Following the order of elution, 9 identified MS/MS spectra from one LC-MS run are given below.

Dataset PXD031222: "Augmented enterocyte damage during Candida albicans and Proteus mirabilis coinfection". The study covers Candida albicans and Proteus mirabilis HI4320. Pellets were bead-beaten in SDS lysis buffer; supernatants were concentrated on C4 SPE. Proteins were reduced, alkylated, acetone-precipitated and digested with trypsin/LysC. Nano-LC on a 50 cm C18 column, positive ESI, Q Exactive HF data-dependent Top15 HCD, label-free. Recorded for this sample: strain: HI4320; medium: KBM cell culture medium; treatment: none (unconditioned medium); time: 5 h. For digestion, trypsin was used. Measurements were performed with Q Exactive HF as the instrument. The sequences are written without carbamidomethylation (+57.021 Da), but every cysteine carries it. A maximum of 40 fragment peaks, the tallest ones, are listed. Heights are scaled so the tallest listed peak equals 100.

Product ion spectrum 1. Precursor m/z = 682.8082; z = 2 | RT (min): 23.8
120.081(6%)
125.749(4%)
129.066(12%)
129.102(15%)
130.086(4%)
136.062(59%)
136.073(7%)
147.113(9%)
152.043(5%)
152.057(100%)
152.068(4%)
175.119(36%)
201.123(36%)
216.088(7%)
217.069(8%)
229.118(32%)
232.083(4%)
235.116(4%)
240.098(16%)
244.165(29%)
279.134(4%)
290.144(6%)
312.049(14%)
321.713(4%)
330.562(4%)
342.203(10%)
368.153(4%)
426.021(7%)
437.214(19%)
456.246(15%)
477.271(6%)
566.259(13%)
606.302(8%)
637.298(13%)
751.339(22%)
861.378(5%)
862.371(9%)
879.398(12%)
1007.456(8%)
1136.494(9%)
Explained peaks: 175.119 y1, 290.144 y2, 437.214 y3, 566.259 y4, 637.298 y5, 751.339 y6, 879.398 y7, 1007.456 y8, 1136.494 y9, 229.118 b2, 861.378 y7-H2O, 862.371 y7-NH3, 201.123 a2, 120.081 immonium F
Best candidate: VEEQQNAEFDR
How sure: confident, 99%

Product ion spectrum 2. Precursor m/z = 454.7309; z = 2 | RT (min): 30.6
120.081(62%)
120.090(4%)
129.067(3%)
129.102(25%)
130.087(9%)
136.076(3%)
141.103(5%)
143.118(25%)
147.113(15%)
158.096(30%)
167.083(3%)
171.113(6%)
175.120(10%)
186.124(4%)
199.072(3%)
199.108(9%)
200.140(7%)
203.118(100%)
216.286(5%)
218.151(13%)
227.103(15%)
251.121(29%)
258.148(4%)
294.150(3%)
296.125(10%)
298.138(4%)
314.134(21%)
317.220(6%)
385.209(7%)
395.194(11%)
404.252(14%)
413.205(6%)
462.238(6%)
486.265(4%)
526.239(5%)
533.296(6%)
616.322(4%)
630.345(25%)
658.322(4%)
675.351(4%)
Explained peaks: 147.113 y1, 218.151 y2, 317.220 y3, 404.252 y4, 533.296 y5, 630.345 y6, 129.102 y1-H2O, 130.087 y1-NH3, 200.140 y2-H2O, 258.148 y5-H2O 2+, 251.121 a2, 296.125 internal-PES-H2O, 314.134 internal-PES, 413.205 internal-PESV, 120.081 immonium F
Best candidate: FMPESVAK
How sure: confident, 99%

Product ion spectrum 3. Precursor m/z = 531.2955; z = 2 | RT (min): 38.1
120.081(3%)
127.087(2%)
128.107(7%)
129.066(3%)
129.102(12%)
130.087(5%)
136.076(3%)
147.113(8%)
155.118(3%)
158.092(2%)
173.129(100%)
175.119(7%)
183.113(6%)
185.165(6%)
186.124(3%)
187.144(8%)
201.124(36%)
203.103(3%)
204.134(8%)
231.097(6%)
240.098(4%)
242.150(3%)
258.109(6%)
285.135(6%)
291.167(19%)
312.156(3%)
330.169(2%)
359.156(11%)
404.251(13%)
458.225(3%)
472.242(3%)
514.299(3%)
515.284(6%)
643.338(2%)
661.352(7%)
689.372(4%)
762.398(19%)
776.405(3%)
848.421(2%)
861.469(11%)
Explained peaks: 147.113 y1, 204.134 y2, 291.167 y3, 404.251 y4, 661.352 y6, 762.398 y7, 861.469 y8, 201.124 b2, 129.102 y1-H2O, 130.087 y1-NH3, 186.124 y2-H2O, 514.299 y5-H2O, 515.284 y5-NH3, 643.338 y6-H2O, 183.113 b2-H2O, 173.129 a2, 203.103 internal-TE-CO, 231.097 internal-TE, 240.098 internal-EQ-H2O, 242.150 internal-QL, 258.109 internal-EQ, 359.156 internal-TEQ, 458.225 internal-VTEQ, 472.242 internal-TEQL
Best candidate: SLVTEQLSGK
How sure: confident, 99%

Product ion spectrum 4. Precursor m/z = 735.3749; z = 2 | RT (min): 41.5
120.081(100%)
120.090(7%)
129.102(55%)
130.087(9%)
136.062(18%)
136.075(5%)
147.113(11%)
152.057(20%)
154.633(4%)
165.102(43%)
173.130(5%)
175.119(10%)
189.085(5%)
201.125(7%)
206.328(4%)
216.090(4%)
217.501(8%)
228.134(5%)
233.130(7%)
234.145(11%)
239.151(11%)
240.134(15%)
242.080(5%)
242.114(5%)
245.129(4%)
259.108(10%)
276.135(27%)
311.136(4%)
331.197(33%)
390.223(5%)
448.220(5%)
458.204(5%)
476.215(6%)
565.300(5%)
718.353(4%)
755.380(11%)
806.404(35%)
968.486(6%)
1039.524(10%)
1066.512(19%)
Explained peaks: 147.113 y1, 234.145 y2, 331.197 y3, 565.300 y5, 806.404 y8, 1066.512 y10, 276.135 b2, 129.102 y1-H2O, 130.087 y1-NH3, 259.108 b2-NH3, 242.114 internal-PGS, 245.129 internal-FP, 476.215 internal-PGSSF, 120.081 immonium F, 136.075 immonium Y
Best candidate: FQKPYPGSSFPSK
How sure: confident, 99%

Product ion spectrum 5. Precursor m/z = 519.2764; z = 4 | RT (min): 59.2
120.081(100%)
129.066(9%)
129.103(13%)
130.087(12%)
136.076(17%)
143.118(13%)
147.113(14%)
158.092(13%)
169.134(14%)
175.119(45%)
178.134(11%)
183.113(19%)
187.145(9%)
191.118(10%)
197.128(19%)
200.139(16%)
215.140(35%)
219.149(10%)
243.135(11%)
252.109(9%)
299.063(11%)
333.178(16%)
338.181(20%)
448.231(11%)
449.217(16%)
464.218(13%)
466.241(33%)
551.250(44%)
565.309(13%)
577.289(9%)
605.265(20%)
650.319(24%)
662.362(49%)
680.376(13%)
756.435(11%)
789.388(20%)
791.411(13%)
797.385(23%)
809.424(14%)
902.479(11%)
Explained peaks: 175.119 y1, 338.181 y2, 466.241 y3, 565.309 y4, 662.362 y5, 791.411 y6, 158.092 y1-NH3, 448.231 y3-H2O, 449.217 y3-NH3, 605.265 b5-NH3, 789.388 b7-NH3, 902.479 b8-NH3, 577.289 b10-NH3 2+, 200.139 a2, 136.076 immonium Y
Best candidate: QVQHELALHNIEPVQYR
How sure: probable, 90%

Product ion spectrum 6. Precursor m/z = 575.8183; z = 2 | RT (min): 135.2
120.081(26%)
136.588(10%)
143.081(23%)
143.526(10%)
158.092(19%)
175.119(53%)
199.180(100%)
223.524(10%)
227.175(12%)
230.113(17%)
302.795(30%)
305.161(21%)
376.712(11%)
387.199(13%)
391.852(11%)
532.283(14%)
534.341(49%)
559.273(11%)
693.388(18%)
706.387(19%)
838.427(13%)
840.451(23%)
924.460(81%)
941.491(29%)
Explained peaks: 175.119 y1, 534.341 y4, 706.387 y6, 924.460 y8, 227.175 b2, 158.092 y1-NH3, 305.161 y2-NH3, 199.180 a2, 120.081 immonium F
Best candidate: LISMGDVLFR
How sure: probable, 90%

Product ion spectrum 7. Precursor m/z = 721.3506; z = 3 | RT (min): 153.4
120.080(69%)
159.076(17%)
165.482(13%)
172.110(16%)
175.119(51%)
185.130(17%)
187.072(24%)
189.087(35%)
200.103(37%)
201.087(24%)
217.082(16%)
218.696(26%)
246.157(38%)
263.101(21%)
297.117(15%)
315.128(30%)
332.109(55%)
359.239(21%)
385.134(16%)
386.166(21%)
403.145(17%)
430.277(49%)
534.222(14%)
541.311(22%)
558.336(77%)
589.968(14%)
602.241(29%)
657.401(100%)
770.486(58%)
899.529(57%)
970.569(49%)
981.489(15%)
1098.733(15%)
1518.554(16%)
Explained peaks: 175.119 y1, 246.157 y2, 359.239 y3, 430.277 y4, 558.336 y5, 657.401 y6, 770.486 y7, 899.529 y8, 970.569 y9, 217.082 b2, 332.109 b3, 403.145 b4, 602.241 b6, 541.311 y5-NH3, 385.134 b4-H2O, 189.087 a2, 159.076 internal-DA-CO, 172.110 internal-AQ-CO, 185.130 internal-AL, 187.072 internal-DA, 200.103 internal-AQ, 201.087 internal-AE, 263.101 internal-FD, 315.128 internal-DAQ, 386.166 internal-DAQA, 120.080 immonium F
Best candidate: SEDAQAEFDAQAELVQALAR
How sure: confident, 99%

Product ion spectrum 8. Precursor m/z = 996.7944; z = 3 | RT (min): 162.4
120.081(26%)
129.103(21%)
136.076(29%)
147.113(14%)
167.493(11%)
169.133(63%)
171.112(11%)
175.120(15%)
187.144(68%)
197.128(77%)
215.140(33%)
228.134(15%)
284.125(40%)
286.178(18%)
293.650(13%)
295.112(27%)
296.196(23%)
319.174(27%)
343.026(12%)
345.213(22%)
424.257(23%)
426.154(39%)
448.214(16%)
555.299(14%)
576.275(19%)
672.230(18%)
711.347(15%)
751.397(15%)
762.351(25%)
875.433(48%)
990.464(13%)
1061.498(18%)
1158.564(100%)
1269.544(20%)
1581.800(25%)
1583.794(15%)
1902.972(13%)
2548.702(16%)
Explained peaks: 175.120 y1, 319.174 y3, 448.214 y4, 576.275 y5, 762.351 y6, 875.433 y7, 990.464 y8, 1061.498 y9, 1158.564 y10, 1581.800 y14, 672.230 b6-H2O, 284.125 internal-PAD, 296.196 internal-PVV, 424.257 internal-PVVQ, 711.347 internal-PADLWQ
Best candidate: EEMDNAGSLEISMPVVQPADLWQESGR
How sure: probable, 90%

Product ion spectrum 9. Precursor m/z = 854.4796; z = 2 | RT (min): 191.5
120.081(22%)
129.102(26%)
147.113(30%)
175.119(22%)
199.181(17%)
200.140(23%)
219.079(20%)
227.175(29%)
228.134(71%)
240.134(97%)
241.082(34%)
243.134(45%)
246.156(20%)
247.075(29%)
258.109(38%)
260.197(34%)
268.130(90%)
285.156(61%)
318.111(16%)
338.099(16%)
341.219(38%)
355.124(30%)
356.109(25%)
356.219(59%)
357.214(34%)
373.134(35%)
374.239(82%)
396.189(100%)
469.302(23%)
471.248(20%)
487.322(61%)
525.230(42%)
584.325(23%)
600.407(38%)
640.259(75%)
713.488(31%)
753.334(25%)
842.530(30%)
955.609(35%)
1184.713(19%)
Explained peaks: 147.113 y1, 260.197 y2, 374.239 y3, 487.322 y4, 600.407 y5, 258.109 b2, 129.102 y1-H2O, 357.214 y3-NH3, 241.082 b2-NH3, 341.219 internal-LNL
Best candidate: QEKVMHQLNLINLK
How sure: confident, 98%